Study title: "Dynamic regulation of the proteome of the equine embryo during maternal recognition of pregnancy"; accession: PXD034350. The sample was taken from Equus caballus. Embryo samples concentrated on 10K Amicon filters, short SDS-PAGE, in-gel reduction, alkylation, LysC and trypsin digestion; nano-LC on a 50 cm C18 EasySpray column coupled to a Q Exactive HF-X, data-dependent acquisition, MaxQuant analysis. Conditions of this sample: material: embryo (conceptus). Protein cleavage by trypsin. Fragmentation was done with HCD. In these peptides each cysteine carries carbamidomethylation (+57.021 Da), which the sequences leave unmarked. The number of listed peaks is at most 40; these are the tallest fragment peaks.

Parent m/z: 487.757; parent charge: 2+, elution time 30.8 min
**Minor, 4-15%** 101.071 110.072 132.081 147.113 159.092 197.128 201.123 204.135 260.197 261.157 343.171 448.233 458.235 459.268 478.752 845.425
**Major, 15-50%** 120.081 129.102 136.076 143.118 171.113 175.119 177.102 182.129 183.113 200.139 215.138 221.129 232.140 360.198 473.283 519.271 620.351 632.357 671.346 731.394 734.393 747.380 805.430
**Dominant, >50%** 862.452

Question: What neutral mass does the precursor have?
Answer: Mass (neutral) 973.499 Da, computed as (m/z − 1.00728) × 2.

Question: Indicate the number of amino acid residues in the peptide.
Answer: The peptide is 8 residues long.

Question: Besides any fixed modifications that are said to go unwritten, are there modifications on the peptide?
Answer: No, none.

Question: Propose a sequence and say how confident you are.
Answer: QVDLALCR - very strong

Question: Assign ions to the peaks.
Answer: 101.07 = a1, 175.12 = y1, 200.14 = a2, 448.23 = y3, 478.75 = precursor-H2O^2, 519.27 = y4, 632.36 = y5, 747.38 = y6

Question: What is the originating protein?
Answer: Thymopoietin (TMPO, A0A5F5PV98), residues 548 to 555.

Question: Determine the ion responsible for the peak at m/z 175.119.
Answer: Assignment for m/z 175.119: y1, i.e. the last residue (R), charge 1+.

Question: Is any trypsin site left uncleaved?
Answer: No site was missed.

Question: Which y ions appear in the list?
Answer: y1, y3, y4, y5 and y6.